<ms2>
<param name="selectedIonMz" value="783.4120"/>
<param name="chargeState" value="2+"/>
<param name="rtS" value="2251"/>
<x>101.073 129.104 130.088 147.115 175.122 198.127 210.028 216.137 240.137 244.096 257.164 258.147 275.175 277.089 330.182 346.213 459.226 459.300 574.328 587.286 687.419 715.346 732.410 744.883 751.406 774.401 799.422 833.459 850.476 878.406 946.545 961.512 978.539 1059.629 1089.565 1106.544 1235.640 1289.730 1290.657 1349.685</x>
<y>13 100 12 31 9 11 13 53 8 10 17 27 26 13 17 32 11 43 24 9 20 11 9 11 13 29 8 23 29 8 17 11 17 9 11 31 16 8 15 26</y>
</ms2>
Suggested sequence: SKNEQQYLDLAQK selected as M+1
Probability: 90%
Measured neutral mass: 1564.809 Da (M+1 peak)
Peaks accounted for:
147.12,y1
275.18,y2
346.21,y3
459.30,y4
574.33,y5
687.42,y6
850.48,y7
978.54,y8
1235.64,y10
1349.69,y11
216.14,b2
330.18,b3
459.23,b4
587.29,b5
715.35,b6
878.41,b7
1290.66,b11
129.10,y1-18
130.09,y1-17
257.16,y2-18
258.15,y2-17
833.46,y7-17
961.51,y8-17
1089.57,y9-17
198.13,b2-18
774.40,prec-17^2+
244.10,int NE
101.07,imm Q
Likely interfering peptide: M(+15.99)ETELLTSNDIKR (2+, m/z 783.40): y1 175.12, b2 277.09, y6 732.41, y8 946.55, y9 1059.63, y11 1289.73

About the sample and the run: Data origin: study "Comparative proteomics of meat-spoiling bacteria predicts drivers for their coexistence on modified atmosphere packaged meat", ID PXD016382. Sample conditions: material: bacterial cells; medium: meat simulation medium; time: exponential growth phase. Enzyme: trypsin. These are HCD spectra acquired on Q Exactive HF-X.